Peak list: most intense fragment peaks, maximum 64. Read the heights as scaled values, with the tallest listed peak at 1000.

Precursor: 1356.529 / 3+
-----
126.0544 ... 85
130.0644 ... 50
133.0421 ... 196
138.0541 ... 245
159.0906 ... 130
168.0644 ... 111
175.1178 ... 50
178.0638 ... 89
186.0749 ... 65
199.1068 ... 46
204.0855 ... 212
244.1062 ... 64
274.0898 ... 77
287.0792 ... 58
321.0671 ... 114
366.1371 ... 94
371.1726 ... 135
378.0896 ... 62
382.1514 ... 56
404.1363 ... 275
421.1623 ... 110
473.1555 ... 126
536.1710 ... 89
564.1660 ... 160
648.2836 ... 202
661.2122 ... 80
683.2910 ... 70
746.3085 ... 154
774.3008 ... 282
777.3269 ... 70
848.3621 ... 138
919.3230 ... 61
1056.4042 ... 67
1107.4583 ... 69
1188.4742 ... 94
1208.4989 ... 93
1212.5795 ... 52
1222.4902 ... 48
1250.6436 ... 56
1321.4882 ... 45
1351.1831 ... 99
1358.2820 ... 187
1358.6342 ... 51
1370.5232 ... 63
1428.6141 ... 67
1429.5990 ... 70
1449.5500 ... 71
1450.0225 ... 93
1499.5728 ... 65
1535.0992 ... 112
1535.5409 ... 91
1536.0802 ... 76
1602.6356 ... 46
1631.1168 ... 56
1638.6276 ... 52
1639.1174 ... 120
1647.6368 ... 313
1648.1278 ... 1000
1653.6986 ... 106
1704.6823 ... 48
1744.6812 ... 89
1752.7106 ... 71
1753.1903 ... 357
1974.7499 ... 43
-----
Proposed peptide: WGC[Carbamidomethyl]C[Carbamidomethyl]PIPEAVC[Carbamidomethyl]C[Carbamidomethyl]SDHQHC[Carbamidomethyl]C[Carbamidomethyl]PQGYTC[Carbamidomethyl]VAEGQC[Carbamidomethyl]QR
Match probability: 90%
Modified residues: carbamidomethylation on C3, carbamidomethylation on C4, carbamidomethylation on C11, carbamidomethylation on C12, carbamidomethylation on C18, carbamidomethylation on C19, carbamidomethylation on C25 and carbamidomethylation on C31
Chemical formula: C162H243N53O55S8
Theoretical neutral mass: 4066.5613 Da
Backbone bonds with an ion: 13 of 32
Species: Homo sapiens
Precursor neutral mass: 4066.565 Da
Annotated peaks: 1648.1278 [y27^2+ 13C], 1647.6368 [y27^2+], 774.3008 [b6], 404.1363 [b3], 648.2836 [y5], 133.0421 [imm(C(cam))], 564.1660 [b4], 746.3085 [a6], 848.3621 [y7], 371.1726 [int(C[Carbamidomethyl]PI)], 159.0906 [imm(W)], 1639.1174 [y27-NH3^2+], 1653.6986 [y14], 1188.4742 [y19^2+], 1208.4989 [y10], 536.1710 [a4], 661.2122 [b5], 1752.7106 [y29^2+], 777.3269 [y6], 1107.4583 [y9], 244.1062 [b2], 378.0896 [int(GC[Carbamidomethyl]C[Carbamidomethyl])], 1638.6276 [y27-H2O^2+], 175.1178 [y1]

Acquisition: Taxon: Homo sapiens. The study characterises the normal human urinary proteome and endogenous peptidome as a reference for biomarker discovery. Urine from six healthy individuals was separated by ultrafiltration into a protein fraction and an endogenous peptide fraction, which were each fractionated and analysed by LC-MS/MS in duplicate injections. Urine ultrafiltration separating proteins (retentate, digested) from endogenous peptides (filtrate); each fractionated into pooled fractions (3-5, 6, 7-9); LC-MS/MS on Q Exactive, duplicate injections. The sample: material: urine; clinical group: healthy; extract: endogenous peptide fraction (ultrafiltrate); fraction: fraction 7-9; method: LC-MS/MS, Q Exactive. Note that fragmentation was by HCD.